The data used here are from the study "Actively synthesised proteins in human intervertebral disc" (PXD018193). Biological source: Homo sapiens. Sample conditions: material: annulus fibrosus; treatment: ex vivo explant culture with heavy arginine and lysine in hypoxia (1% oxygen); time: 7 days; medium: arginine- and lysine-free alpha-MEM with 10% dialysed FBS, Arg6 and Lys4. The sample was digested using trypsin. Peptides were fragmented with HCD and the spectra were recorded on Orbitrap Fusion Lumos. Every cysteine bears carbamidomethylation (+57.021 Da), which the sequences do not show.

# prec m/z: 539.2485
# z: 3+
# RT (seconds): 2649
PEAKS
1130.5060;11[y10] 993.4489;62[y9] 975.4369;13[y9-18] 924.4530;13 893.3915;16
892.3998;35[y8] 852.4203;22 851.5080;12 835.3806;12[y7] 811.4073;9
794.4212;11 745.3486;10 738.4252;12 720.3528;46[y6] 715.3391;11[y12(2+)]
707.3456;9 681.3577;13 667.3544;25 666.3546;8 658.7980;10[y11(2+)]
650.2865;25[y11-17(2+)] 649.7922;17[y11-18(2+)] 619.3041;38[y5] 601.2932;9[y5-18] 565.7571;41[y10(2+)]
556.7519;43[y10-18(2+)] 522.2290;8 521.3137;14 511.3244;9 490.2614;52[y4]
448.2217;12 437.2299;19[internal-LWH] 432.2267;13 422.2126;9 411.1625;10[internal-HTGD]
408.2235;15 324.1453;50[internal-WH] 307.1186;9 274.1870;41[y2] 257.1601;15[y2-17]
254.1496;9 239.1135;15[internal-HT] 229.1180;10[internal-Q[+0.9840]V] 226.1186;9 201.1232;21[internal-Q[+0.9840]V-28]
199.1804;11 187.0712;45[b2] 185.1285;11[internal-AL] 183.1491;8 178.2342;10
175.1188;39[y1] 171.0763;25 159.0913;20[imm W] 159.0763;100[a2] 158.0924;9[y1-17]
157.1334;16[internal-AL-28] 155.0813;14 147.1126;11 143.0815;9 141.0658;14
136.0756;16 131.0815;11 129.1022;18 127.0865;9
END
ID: N[+0.9840]ALWHTGDTESQ[+0.9840]VR
ID confidence: fairly confident, 95%
Modified residues: deamidation on N1 and deamidation on Q12 | Calculated monoisotopic mass: 1614.7274 Da | Mass error: -2.3 ppm | Cleavages seen: 11 of 13 | Protein: Cartilage oligomeric matrix protein (COMP, P49747) | Location: 652-665 | Precursor neutral mass: 1614.724 Da | Order taken from the database: N1-A2, S11-Q12